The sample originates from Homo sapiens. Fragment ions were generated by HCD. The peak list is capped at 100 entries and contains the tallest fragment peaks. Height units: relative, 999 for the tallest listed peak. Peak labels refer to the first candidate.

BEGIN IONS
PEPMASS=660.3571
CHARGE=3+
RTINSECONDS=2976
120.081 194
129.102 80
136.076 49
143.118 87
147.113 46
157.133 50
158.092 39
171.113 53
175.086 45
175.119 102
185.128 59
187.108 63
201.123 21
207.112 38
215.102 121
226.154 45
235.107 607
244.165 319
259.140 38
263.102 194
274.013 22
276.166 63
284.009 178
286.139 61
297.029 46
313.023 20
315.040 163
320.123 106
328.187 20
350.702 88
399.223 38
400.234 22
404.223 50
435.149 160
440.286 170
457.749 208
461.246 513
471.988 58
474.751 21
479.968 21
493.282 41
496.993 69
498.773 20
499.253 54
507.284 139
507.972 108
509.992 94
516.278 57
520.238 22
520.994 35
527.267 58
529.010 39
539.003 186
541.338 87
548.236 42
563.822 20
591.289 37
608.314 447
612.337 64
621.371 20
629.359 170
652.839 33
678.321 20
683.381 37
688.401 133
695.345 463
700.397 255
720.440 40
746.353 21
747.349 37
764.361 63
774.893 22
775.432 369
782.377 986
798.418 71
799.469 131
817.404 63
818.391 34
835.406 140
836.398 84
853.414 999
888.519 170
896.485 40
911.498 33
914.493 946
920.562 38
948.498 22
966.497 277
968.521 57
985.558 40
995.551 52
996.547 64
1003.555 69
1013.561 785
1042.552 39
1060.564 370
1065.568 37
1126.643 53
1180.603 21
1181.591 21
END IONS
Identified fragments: 120.081 -> immonium F, 143.118 -> AV-28 internal, 157.133 -> LA-28 internal, 158.092 -> y1-17, 171.113 -> AV internal, 175.119 -> y1, 185.128 -> LA internal, 187.108 -> VD-28 internal, 207.112 -> SF-28 internal, 215.102 -> VD internal, 235.107 -> SF internal, 259.140 -> y2-17, 276.166 -> y2, 286.139 -> AVD internal, 328.187 -> DVI internal, 350.702 -> b7^2, 399.223 -> LAVD internal, 400.234 -> b8^2, 404.223 -> y3, 457.749 -> b9^2, 461.246 -> y4, 474.751 -> y9-18^2, 498.773 -> b10-17^2, 499.253 -> b5-17, 507.284 -> b10^2, 516.278 -> b5, 563.822 -> b11^2, 591.289 -> y5-17, 608.314 -> y5, 612.337 -> b6-17, 629.359 -> b6, 678.321 -> y6-17, 695.345 -> y6, 700.397 -> b7, 764.361 -> y7-18, 782.377 -> y7, 799.469 -> b8, 835.406 -> y8-18, 853.414 -> y8, 896.485 -> b9-18, 914.493 -> b9, 966.497 -> y9, 985.558 -> a10, 995.551 -> b10-18, 996.547 -> b10-18+i, 1013.561 -> b10, 1065.568 -> y10, 1126.643 -> b11, 1180.603 -> y11
Peptide: KTTANLAVDVIASSFGQTR 99%
Formula: C85H143N25O29 | Theoretical neutral mass: 1978.0484 Da | Precursor error: +0.6 ppm | Explained intensity: 67% | Protein match: Arginase-2, mitochondrial (ARG2, P78540) | Protein's organism: Homo sapiens